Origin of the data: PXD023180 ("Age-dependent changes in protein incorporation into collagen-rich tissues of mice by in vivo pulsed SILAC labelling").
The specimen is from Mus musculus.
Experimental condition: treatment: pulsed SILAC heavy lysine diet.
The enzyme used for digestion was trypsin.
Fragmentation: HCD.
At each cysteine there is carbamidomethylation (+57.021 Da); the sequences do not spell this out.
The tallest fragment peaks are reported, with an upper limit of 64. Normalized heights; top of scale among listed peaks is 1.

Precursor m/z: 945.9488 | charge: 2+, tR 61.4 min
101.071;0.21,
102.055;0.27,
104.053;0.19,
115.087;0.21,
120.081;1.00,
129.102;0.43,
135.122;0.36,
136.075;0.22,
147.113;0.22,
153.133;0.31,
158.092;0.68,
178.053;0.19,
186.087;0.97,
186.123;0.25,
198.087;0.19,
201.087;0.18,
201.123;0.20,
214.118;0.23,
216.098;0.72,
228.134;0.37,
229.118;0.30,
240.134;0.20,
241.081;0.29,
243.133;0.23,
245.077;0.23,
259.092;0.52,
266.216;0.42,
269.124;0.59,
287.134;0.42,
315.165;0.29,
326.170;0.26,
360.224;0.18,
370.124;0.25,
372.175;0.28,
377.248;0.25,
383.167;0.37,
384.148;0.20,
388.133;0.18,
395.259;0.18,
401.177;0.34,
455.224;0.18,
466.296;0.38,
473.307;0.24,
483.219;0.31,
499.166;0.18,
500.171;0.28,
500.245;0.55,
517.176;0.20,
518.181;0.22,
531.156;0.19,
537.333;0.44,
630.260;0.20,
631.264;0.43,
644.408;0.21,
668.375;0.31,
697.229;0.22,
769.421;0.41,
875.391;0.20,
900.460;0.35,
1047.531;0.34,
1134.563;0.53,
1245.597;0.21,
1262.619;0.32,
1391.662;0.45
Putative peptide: NATNVEQSFMTMAAEIK[Label:13C(6)] (90%)
Modifications: a heavy SILAC label on K17 | Precursor mass error: -6.8 ppm | Explained intensity: 67% | Bonds covered: 15 of 16 | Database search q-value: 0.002 | Source protein: Ras-related protein Rab-1A (Rab1a, P62821) | Species: Mus musculus
Fragment annotation:
imm Q	101.071
imm E	102.055
imm M	104.053
imm F	120.081
y1-H2O	135.122
y1	153.133
a2	158.092
b2	186.087
NV-CO internal	186.123
TN-H2O internal	198.087
AE internal	201.087
VE-CO internal	201.123
NV internal	214.118
TN internal	216.098
VE internal	229.118
EI internal	243.133
y2	266.216
b3-H2O	269.124
b3	287.134
TNV internal	315.165
y3-H2O	377.248
b4-H2O	383.167
b4-NH3	384.148
y3	395.259
b4	401.177
y4	466.296
b5-NH3	483.219
b5	500.245
y5	537.333
y6	668.375
y7	769.421
y8	900.460
y9	1047.531
y10	1134.563
y11-NH3	1245.597
y11	1262.619
y12	1391.662